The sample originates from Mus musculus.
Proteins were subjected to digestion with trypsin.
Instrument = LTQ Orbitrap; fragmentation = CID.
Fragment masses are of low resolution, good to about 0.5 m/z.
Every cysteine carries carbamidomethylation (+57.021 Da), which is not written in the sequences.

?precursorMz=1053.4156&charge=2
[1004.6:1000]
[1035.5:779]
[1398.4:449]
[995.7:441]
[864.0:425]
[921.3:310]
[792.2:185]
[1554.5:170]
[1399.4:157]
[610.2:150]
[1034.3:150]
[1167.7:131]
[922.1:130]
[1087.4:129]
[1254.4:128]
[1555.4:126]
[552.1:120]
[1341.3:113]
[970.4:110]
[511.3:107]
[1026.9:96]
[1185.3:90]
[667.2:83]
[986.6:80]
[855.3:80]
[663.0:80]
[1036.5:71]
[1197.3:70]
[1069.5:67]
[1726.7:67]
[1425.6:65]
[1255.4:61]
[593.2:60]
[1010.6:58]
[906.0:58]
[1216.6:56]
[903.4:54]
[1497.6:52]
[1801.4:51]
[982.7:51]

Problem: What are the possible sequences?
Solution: S[Phospho]PDGDGVGSGYIEENEDASK
Estimated probability: 0.99

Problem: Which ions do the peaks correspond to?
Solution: 552.1 is b5, 610.2 is b7-H3PO4, 663.0 is y6, 667.2 is b8-H3PO4, 792.2 is y7, 864.0 is y17++, 921.3 is y8, 922.1 is y8 iso1, 1004.6 is p-H3PO4++, 1034.3 is y9, 1087.4 is b12-H3PO4, 1185.3 is b12, 1197.3 is y10, 1254.4 is y11, 1255.4 is y11 iso1, 1341.3 is y12, 1398.4 is y13, 1399.4 is y13 iso1, 1425.6 is b14-H2O, 1497.6 is y14, 1554.5 is y15, 1555.4 is y15 iso1, 1726.7 is y17, 1801.4 is b17

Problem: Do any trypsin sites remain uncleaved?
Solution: Zero missed sites.

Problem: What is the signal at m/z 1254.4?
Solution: m/z 1254.4: y11, the last 11 residues (GYIEENEDASK), charge 1+.

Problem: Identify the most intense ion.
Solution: m/z: 1004.6 | Ion: p-H3PO4++ | Description: the whole peptide after loss of phosphoric acid

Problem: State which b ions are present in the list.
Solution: b5, b12 and b17.